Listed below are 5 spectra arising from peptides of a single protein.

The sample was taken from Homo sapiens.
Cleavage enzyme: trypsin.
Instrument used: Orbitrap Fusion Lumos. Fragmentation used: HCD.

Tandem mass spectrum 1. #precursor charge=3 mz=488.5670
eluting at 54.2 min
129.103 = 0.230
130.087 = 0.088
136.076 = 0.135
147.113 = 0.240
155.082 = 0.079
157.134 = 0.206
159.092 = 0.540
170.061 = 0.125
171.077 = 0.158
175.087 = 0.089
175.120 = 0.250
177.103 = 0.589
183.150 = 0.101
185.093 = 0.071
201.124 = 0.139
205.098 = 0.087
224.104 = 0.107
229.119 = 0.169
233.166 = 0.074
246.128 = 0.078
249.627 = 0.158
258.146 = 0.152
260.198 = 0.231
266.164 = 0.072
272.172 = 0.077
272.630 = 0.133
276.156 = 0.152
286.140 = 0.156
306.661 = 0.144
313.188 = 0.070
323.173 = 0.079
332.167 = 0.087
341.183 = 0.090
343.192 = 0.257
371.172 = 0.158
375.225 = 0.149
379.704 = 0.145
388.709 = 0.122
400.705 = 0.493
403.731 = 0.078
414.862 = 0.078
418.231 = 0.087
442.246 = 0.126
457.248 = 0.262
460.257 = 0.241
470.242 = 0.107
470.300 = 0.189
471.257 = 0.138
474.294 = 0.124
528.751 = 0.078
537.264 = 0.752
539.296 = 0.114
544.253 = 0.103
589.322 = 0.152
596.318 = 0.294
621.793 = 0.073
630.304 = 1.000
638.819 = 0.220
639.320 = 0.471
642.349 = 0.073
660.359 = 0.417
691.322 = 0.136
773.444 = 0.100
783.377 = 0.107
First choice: GFWC(cam)LN(deam)REQPR (0.95); alternatively GFWC(cam)LNREQ(deam)PR (0.05)
Assigned peaks, assuming the first: 175.12 y1; 272.17 y2; 343.19 y5(2+); 400.71 y6(2+); 457.25 y7(2+); 537.26 y8(2+); 630.30 y9(2+); 205.10 b2; 783.38 y6-17; 528.75 y8-17(2+); 621.79 y9-17(2+); 177.10 a2; 159.09 immonium W

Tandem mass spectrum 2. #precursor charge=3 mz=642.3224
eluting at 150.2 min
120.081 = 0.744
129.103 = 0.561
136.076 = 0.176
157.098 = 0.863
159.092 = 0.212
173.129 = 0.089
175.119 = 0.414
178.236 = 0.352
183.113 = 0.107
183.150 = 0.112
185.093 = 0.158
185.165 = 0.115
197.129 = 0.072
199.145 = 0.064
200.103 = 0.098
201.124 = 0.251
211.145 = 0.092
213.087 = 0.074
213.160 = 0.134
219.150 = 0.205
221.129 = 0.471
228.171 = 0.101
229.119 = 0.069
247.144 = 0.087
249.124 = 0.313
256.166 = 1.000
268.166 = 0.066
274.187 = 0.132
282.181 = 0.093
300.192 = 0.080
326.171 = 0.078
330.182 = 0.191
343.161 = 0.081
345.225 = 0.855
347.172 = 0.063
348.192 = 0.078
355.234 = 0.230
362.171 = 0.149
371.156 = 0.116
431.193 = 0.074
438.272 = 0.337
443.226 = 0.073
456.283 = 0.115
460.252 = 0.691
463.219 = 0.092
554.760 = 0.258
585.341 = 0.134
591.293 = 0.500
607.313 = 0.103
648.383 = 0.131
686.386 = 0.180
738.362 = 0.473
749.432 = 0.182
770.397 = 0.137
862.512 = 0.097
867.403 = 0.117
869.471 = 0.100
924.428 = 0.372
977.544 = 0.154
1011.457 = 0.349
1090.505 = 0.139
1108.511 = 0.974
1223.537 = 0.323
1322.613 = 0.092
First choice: (carb)-LVVTFVDPSGEFMDAVR (0.90)
Assigned peaks: 175.12 y1; 274.19 y2; 345.23 y3; 460.25 y4; 591.29 y5; 738.36 y6; 867.40 y7; 924.43 y8; 1011.46 y9; 1108.51 y10; 554.76 y10(2+); 1223.54 y11; 1322.61 y12; 157.10 b1; 256.17 b2; 355.23 b3; 456.28 b4; 443.23 y4-17; 1090.51 y10-18; 438.27 b4-18; 585.34 b5-18; 129.10 a1; 228.17 a2; 173.13 int VT-28; 183.11 int VT-18; 185.09 int PS; 199.15 int VV; 201.12 int VT; 213.09 int DP; 219.15 int FV-28; 221.13 int TF-28; 247.14 int FV; 249.12 int TF; 282.18 int VVT-18; 300.19 int VVT; 330.18 int VTF-18; 348.19 int VTF; 362.17 int FVD; 371.16 int PSGE; 463.22 int TFVD; 120.08 immonium F

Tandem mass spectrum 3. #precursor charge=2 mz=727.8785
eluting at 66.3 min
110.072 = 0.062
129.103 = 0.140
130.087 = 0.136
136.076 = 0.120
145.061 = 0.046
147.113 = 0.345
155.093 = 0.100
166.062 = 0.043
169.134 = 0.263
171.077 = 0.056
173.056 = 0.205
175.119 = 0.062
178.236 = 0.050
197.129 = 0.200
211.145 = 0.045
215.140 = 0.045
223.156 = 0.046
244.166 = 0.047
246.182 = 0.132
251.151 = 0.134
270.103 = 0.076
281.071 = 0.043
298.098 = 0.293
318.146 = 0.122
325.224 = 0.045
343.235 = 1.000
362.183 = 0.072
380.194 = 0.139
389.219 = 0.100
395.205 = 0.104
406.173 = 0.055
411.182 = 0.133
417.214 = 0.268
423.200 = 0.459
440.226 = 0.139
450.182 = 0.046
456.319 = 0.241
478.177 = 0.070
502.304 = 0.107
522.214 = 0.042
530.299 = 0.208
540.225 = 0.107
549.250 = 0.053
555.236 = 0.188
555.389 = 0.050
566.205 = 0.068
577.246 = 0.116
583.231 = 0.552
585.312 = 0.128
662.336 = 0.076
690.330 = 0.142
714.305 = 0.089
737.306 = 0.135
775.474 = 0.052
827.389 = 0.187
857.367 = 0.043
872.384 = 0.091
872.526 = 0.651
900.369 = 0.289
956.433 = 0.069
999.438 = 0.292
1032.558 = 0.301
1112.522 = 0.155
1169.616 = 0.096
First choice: (carb)-EIHC(cam)PGYVLPVK (0.90)
Assigned peaks: 147.11 y1; 246.18 y2; 343.24 y3; 456.32 y4; 555.39 y5; 775.47 y7; 872.53 y8; 1032.56 y9; 1169.62 y10; 585.31 y10(2+); 173.06 b1; 423.20 b3; 583.23 b4; 737.31 b6; 900.37 b7; 999.44 b8; 1112.52 b9; 129.10 y1-18; 130.09 y1-17; 325.22 y3-18; 145.06 a1; 395.21 a3; 555.24 a4; 169.13 int PV-28; 197.13 int PV; 211.15 int LP; 223.16 int IH-28; 251.15 int IH; 270.10 int HC(cam)-28; 298.10 int HC(cam); 318.15 int PGY; 411.18 int IHC(cam); 417.21 int PGYV; 478.18 int C(cam)PGY; 530.30 int PGYVL; 110.07 immonium H; 136.08 immonium Y

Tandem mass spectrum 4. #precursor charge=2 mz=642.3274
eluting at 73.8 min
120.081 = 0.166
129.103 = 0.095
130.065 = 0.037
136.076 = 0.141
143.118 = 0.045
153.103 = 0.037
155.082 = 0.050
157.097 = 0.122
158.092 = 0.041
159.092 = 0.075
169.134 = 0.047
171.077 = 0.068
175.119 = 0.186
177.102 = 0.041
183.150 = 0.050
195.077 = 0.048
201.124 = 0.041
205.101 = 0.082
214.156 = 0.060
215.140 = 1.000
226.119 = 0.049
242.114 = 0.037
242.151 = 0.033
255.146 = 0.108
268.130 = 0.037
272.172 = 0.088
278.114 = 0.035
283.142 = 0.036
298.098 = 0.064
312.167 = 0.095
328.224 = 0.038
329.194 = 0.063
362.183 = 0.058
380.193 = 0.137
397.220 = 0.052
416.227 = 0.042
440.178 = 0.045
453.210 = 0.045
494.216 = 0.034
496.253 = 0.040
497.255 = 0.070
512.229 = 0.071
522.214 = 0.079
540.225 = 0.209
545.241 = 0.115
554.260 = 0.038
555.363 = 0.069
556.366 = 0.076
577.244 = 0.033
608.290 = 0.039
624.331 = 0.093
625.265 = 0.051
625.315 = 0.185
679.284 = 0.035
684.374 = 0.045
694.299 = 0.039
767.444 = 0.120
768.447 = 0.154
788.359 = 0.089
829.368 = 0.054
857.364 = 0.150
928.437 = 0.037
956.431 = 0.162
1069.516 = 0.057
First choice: EIHC(cam)PGYVLPV (0.99)
Assigned peaks: 215.14 y2; 328.22 y3; 380.19 b3; 540.23 b4; 694.30 b6; 857.36 b7; 956.43 b8; 1069.52 b9; 362.18 b3-18; 522.21 b4-18; 512.23 a4; 829.37 a7; 928.44 a8; 136.08 immonium Y

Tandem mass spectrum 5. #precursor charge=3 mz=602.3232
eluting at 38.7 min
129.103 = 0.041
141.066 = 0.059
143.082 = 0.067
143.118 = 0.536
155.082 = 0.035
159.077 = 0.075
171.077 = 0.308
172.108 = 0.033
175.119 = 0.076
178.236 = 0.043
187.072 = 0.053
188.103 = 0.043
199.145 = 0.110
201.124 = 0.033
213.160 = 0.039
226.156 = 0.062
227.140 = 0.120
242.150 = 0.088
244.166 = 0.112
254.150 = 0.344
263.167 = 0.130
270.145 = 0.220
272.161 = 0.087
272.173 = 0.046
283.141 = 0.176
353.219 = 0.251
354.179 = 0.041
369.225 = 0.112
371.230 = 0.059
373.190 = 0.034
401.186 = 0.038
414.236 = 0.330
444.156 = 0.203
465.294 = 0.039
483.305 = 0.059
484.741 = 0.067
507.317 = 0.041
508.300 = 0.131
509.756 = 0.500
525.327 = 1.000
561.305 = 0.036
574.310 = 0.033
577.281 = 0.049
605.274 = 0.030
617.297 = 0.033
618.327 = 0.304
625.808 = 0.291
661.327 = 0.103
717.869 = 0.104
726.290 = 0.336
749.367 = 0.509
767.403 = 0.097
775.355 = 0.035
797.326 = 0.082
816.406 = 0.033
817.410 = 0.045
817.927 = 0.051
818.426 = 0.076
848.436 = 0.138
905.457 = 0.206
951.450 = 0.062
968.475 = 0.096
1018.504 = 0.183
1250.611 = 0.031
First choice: (cam)-LTVLAPGQPAC(cam)DPRPR (0.90)
Assigned peaks: 175.12 y1; 272.17 y2; 525.33 y4; 263.17 y4(2+); 968.48 y8; 484.74 y8(2+); 577.28 y10(2+); 1250.61 y11; 625.81 y11(2+); 661.33 y12(2+); 717.87 y13(2+); 817.93 y15(2+); 272.16 b2; 371.23 b3; 767.40 b14(2+); 507.32 y4-18; 508.30 y4-17; 951.45 y8-17; 617.30 y11-17(2+); 254.15 b2-18; 353.22 b3-18; 143.12 a1; 244.17 a2; 155.08 int PG; 201.12 int TV; 213.16 int VL; 283.14 int PGQ; 354.18 int APGQ; 444.16 int PAC(cam)D; 818.43 y15(2+)+i

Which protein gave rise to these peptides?
Cartilage intermediate layer protein 2 (CILP2, Q8IUL8).

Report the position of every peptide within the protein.
GFWCLNREQPR (120-130), LTVLAPGQPACDPRPR (375-390), EIHCPGYVLPV (447-457), EIHCPGYVLPVK (447-458), LVVTFVDPSGEFMDAVR (520-536).

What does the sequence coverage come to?
56 of 1156 residues, which is 5%.